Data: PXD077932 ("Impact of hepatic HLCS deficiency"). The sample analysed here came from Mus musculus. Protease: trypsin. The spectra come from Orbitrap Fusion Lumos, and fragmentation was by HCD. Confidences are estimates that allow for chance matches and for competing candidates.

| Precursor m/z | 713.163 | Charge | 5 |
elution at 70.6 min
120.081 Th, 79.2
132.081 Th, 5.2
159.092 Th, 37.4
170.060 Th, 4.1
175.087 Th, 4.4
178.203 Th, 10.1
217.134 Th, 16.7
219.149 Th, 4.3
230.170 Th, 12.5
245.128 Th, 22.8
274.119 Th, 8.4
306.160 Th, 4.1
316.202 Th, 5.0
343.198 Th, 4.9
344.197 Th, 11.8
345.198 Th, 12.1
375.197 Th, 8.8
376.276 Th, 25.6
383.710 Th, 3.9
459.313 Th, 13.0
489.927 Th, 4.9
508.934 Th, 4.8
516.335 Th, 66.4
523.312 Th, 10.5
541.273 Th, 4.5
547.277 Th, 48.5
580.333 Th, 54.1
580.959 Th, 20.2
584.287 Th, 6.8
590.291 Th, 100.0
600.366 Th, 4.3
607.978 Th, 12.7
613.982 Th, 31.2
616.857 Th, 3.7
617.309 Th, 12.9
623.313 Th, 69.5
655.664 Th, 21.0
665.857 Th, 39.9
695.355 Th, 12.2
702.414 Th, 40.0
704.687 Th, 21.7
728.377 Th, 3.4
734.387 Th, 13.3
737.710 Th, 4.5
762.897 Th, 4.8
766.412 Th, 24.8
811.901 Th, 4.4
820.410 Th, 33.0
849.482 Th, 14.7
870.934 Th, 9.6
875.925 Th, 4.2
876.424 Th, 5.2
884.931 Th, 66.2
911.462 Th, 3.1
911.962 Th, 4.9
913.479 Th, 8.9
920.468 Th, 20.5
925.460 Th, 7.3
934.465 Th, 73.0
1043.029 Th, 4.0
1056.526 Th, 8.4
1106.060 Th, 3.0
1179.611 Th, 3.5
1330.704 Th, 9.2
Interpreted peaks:
376.276 y1 +K[TMT6plex]
523.312 y2 +M[Oxidation]
580.333 y3 +G
766.412 y4 +W
383.710 y4^2
913.479 y5 +F
345.198 b1 +[TMT6plex]-D
600.366 b3 +VR
1330.704 b10
665.857 b10^2
734.387 b11^2 +H
489.927 b11^3
762.897 b12^2 +G
508.934 b12^3
820.410 b13^2 +D
547.277 b13^3
884.931 b14^2 +E
590.291 b14^3
934.465 b15^2 +V
623.313 b15^3
655.664 b16^3 +P
1056.526 b17^2 +F
704.687 b17^3
1106.060 b18^2 +V
737.710 b18^3
459.313 y2-64
516.335 y3-64
702.414 y4-64
375.197 y4-17^2
849.482 y5-64
811.901 b13-17^2
875.925 b14-18^2
876.424 b14-17^2
925.460 b15-18^2
217.134 internal PF-28
245.128 internal PF
344.197 internal VPF
120.081 imm(F)
159.092 imm(W)
230.170 intact tag
Potential peptides:
  [TMT6plex]-DVRPPHVNADHGDEVPFVFGSFFWGM[Oxidation]K[TMT6plex] - 0.99
Modified residues: a TMT 6/10/11-plex tag on the N-terminus, oxidation on M26 and a TMT 6/10/11-plex tag on K27
Elemental formula: C160[13C]8H239N39[15N]2O43S
Calculated mass: 3560.7705 Da
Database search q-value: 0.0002
Protein: Carboxylic ester hydrolase (Ces2g, E9PV38)
Protein positions: 448-474
Organism: Mus musculus
Residues the ladder does not order: V2-R3, P4-D10, F19-F22